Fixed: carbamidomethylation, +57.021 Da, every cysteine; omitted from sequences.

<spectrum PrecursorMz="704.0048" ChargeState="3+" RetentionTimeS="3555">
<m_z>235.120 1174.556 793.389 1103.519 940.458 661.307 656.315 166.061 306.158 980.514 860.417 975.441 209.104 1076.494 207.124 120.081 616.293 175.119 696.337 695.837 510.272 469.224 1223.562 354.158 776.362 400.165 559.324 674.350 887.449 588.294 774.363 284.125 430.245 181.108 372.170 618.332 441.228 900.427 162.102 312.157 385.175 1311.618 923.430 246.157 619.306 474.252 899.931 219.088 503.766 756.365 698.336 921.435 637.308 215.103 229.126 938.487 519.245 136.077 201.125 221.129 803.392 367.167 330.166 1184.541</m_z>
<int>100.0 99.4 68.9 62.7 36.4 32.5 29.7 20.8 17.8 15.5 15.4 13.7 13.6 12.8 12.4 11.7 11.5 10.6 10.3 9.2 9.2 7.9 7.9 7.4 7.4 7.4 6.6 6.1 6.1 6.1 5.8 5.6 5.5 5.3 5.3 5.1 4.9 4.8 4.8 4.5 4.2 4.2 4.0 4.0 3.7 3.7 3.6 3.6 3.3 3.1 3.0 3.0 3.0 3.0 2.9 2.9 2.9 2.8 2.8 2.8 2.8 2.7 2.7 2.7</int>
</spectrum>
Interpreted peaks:
- 175.119: y1 +R
- 246.157: y2 +A
- 559.324: y5 +EAL
- 674.350: y6 +D
- 803.392: y7 +E
- 860.417: y8 +G
- 975.441: y9 +D
- 1076.494: y10 +T
- 1223.562: y11 +F
- 774.363: b6
- 887.449: b7 +I
- 698.336: precursor-17^3
- 120.081: imm F
Best hit: HKEMTFIFTDGEDEALAR 90%
Elemental formula: C92H140N24O31S | Backbone bonds with an ion: 10 of 17 | From protein: Beta-1,3-N-acetylglucosaminyltransferase lunatic fringe (LFNG, Q8NES3) | Residues: 141-158 | Taxon: Homo sapiens | Observed mass: 2108.993 Da | Order not fixed by the main ion series: H1-F6, E14-L16

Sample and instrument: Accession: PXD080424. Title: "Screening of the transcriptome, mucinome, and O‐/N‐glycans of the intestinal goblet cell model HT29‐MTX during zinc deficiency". Organism: Homo sapiens. Cleavage enzyme: trypsin. The fragmentation method was HCD, and the measurements were made on Orbitrap Eclipse.